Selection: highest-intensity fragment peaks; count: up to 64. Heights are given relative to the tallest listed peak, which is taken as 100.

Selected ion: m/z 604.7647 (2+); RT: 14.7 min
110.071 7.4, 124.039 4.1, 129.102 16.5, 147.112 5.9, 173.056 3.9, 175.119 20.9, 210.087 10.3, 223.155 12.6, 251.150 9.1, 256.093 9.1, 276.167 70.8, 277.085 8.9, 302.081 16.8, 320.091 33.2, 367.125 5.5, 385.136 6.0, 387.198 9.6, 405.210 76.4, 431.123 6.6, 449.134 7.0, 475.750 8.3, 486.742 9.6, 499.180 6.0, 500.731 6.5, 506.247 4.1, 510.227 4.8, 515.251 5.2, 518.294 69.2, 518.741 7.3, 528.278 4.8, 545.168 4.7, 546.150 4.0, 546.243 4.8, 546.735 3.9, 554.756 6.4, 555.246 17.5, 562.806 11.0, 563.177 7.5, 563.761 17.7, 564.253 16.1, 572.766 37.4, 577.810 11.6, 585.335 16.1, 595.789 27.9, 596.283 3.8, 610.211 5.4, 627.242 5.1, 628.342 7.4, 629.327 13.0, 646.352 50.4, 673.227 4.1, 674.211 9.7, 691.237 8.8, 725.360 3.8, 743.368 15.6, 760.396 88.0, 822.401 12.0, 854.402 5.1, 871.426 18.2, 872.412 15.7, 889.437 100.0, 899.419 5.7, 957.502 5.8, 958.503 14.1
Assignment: DGM[Oxidation]ENQIETR
Confidence: very strong, 99%
PTMs: oxidation on M3 | Molecular formula: C46H77N15O21S | Monoisotopic mass: 1207.5139 Da | Intensity explained: 72% | Cleavages seen: 8 of 9 | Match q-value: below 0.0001 | Protein match: Protein ABA DEFICIENT 4 (KIW84_036227, A0A9D5B3F8) | Residues: 199-208 | Species: Pisum sativum | Precursor neutral mass: 1207.515 Da
Peak assignments:
y7 889.44
y6 760.40
y3 405.21
y2 276.17
y4 518.29
y5 646.35
parent-CH4SO 2+ 572.77
b3 320.09
y1 175.12
y7-H2O 871.43
b3-H2O 302.08
y7-NH3 872.41
y6-NH3 743.37
y5-NH3 629.33
b6-NH3 674.21
y3-H2O 387.20
y8-CH4SO 2+ 486.74
b3-CH4SO 256.09
int M[Oxidation]E 277.09
b6 691.24
b5 563.18
y5-H2O 628.34
y8 2+ 518.74
b4 449.13
b4-H2O 431.12
b4-CH4SO 385.14
b5-CH4SO 499.18
b6-CH4SO 627.24
y8-NH3 2+ 510.23
b5-H2O 545.17
b6-H2O 673.23
b5-NH3 546.15
b2 173.06

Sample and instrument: Sample: Lathyrus oleraceus. The digesting enzyme was trypsin. Run on Orbitrap Eclipse.